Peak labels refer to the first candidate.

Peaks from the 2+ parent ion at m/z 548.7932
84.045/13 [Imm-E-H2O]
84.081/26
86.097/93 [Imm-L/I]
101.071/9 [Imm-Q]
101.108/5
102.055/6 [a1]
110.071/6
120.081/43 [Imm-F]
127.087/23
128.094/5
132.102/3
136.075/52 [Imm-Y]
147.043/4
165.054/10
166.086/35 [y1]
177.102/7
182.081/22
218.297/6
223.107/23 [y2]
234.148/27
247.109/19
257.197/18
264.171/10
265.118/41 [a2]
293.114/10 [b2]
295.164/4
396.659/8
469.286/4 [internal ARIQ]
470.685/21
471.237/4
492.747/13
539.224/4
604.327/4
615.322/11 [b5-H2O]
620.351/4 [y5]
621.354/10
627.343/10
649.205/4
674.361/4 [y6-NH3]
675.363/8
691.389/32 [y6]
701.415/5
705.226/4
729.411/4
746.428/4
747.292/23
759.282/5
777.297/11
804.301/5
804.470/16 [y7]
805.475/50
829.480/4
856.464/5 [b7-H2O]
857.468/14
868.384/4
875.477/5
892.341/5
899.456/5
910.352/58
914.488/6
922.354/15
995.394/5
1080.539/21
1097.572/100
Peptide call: EYLARIQGF
Est. probability: 0.99
Modifications: none
Elemental formula: C51H77N13O14
Monoisotopic mass: 1095.5713 Da
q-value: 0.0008
Protein: Double-stranded RNA-binding protein Staufen homolog 2 (STAU2, Q9NUL3)
Protein positions: 501-509
Species: Homo sapiens
Neutral mass: 1095.572 Da
Residues whose order the peaks leave open: E1-Y2, R5-Q7

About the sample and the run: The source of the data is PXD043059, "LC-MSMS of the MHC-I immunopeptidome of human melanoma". Sample species: Homo sapiens. Recorded for this sample: extract: MHC class I immunoprecipitated peptides. A protease was not used on the sample before the peptides were measured. The peptides were measured on orbitrap.